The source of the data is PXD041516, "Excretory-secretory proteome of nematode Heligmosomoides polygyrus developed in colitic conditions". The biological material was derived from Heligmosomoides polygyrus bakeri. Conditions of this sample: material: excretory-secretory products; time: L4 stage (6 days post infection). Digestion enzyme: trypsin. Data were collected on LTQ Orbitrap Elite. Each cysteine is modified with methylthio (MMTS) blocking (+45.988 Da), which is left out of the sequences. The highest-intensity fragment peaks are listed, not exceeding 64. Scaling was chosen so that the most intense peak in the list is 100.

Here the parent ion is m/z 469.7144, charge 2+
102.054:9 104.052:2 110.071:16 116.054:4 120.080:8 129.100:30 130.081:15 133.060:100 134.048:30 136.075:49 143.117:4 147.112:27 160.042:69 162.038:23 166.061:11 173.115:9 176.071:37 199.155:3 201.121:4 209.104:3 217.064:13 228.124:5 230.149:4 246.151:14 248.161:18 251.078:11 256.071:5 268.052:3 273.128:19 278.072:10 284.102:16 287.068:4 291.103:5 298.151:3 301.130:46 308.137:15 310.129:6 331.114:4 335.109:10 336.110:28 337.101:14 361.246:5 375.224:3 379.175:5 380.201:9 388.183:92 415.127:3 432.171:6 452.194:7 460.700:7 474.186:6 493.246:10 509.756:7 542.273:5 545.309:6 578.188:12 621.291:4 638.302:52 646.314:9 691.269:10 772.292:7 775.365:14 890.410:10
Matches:
1. YHCQLTK - 95%
PTMs: only the fixed ones
Monoisotopic mass: 937.4150 Da
Mass error: -0.8 ppm
Explained intensity: 35%
Protein: Sushi domain-containing protein (HPBE_LOCUS13571, A0A183FY74)
Position in protein: 79-85
Organism: Heligmosomoides polygyrus
Neutral mass: 937.414 Da
Cleavage: one end was not made by the enzyme
Ions assigned: 110.071 (Imm-H), 136.075 (Imm-Y), 147.112 (y1), 230.149 (y2-H2O), 248.161 (y2), 301.130 (b2), 361.246 (y3), 379.175 (y6-H2O++), 388.183 (y6++), 578.188 (b4), 638.302 (y5), 691.269 (b5), 775.365 (y6)